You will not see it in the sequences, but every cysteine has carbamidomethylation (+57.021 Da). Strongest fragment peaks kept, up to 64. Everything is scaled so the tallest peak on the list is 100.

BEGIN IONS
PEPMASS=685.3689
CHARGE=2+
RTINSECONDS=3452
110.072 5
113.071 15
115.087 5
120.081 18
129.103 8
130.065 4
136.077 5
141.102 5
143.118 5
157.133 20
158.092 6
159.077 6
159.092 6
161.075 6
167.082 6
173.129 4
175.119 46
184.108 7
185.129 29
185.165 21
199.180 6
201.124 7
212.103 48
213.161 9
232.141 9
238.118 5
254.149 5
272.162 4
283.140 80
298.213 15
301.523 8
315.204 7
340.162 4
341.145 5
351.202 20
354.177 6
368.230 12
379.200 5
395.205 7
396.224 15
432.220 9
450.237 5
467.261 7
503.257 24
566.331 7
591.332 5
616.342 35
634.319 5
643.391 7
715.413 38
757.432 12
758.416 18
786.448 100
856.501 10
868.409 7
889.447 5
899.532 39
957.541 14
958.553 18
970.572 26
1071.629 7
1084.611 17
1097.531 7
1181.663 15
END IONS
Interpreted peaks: 158.092 y1-NH3; 161.075 a2; 175.119 y1; 283.140 internal PNA; 396.224 internal PNAI; 432.220 y4; 467.261 internal PNAIA; 503.257 y5; 566.331 internal PNAIAV; 591.332 y12++; 616.342 y6; 715.413 y7; 786.448 y8; 899.532 y9; 970.572 y10; 1084.611 y11; 1181.663 y12
Hits:
  GMPNAIAVLAAADR	99%
Formula: C58H100N18O18S
Bond coverage: 10 of 13
Neutral mass: 1368.723 Da
Residues the ladder does not order: G1-M2, A11-D13
Probably co-isolated: ALLLTVNGVAAGLR, 2+, precursor 684.42. Ions: 185.129 b2; 298.213 b3; 643.391 y7; 757.432 y8; 856.501 y9

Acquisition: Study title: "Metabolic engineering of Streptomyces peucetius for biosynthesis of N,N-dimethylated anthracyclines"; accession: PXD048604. Species of origin: Streptomyces peucetius subsp. caesius. Proteolytic enzyme: trypsin. Acquired on Q Exactive HF with HCD.